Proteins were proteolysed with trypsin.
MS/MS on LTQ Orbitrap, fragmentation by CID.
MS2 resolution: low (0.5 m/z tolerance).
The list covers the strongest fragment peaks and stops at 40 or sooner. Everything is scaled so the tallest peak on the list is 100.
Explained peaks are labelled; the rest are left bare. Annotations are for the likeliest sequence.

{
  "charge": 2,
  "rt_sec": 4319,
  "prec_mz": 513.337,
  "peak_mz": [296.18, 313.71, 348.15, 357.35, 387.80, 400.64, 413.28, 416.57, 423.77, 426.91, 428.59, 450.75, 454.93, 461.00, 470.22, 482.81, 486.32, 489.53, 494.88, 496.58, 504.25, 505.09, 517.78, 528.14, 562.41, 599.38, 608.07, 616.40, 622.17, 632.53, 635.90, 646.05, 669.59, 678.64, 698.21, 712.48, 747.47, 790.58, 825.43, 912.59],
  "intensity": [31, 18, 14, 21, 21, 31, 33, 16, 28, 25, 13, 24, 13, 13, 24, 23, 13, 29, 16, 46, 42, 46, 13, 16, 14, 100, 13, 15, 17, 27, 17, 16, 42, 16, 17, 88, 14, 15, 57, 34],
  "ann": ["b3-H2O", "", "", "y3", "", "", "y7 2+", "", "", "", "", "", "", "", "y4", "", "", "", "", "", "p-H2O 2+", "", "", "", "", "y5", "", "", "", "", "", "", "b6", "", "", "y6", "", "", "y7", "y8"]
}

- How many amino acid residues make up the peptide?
  Number of residues: 9.

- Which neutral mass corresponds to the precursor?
  With 1.00728 as the proton mass, (m/z − 1.00728) × 2 = 1024.659 Da.

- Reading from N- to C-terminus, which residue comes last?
  K (lysine).

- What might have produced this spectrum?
  LSLIEIPLK
Match probability: 99%
Could also be: n/a

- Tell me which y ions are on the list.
  y3, y4, y5, y6, y7 and y8.

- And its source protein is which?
  Helicase-like transcription factor (HLTF, Q14527), residues 864 to 872.

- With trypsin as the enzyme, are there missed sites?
  There are none.